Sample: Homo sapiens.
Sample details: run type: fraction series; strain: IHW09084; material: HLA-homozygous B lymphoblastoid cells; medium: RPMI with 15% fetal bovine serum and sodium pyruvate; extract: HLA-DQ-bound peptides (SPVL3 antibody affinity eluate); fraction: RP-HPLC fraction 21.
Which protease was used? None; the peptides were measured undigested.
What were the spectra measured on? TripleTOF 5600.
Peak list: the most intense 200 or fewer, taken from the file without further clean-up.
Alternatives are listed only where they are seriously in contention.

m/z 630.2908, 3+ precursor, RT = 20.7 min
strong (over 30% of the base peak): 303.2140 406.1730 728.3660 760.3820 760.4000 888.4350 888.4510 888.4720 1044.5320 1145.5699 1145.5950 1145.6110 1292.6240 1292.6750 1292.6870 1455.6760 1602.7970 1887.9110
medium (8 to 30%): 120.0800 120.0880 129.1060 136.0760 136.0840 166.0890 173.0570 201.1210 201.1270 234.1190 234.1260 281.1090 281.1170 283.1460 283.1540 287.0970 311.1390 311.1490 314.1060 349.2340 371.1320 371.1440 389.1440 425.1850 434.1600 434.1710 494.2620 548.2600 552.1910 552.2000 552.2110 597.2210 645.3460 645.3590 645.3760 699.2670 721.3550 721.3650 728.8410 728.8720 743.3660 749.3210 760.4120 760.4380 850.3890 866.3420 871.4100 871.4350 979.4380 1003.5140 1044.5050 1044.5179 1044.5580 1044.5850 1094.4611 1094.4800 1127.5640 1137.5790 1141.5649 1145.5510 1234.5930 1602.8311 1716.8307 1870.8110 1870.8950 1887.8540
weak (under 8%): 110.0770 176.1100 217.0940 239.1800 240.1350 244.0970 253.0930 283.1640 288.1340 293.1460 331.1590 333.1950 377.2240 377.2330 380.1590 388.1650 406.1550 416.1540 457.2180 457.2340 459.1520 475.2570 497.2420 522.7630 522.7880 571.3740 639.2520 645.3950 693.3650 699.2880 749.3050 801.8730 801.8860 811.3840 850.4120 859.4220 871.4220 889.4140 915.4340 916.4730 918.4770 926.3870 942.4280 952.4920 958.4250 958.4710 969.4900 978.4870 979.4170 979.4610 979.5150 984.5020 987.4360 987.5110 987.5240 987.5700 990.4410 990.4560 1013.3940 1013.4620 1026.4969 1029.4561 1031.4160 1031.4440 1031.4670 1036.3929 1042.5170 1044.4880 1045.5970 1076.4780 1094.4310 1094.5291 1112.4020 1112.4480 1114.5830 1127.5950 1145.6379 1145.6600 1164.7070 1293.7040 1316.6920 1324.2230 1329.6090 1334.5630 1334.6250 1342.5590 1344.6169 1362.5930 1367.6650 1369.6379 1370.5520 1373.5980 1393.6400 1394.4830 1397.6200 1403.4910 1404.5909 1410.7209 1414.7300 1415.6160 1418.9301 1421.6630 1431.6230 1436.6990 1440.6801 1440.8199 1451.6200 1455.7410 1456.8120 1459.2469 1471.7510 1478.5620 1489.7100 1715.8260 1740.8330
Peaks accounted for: 120.0800 = immonium F, 136.0760 = immonium Y, 173.0570 = b2, 287.0970 = b3, 303.2140 = y2, 406.1730 = a4, 416.1540 = b4-H2O, 425.1850 = internal NFY, 434.1710 = b4, 494.2620 = y8 2+, 597.2210 = b5, 645.3760 = y5, 728.3660 = y12 2+, 728.8720 = y12 2+ iso1, 743.3660 = y6-NH3, 760.4000 = y6, 801.8860 = y13 2+, 850.4120 = y14-NH3 2+, 871.4350 = y7-NH3, 888.4510 = y7, 987.5240 = y8, 1044.5320 = y9, 1112.4480 = b10-NH3, 1127.5640 = y10-H2O, 1145.5950 = y10, 1292.6750 = y11, 1455.7410 = y12, 1602.7970 = y13, 1716.8307 = y14
Match: GDNFYFTGVQDINDKR
Confidence: very likely, 90%
PTMs: none; Chemical formula: C83H121N23O28; Calculated monoisotopic mass: 1887.8751 Da; Mass error: -13.0 ppm; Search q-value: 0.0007; Protein's organism: Homo sapiens; Precursor neutral mass: 1887.851 Da; Order not fixed by the main ion series: G1-D2, I12-D14, K15-R16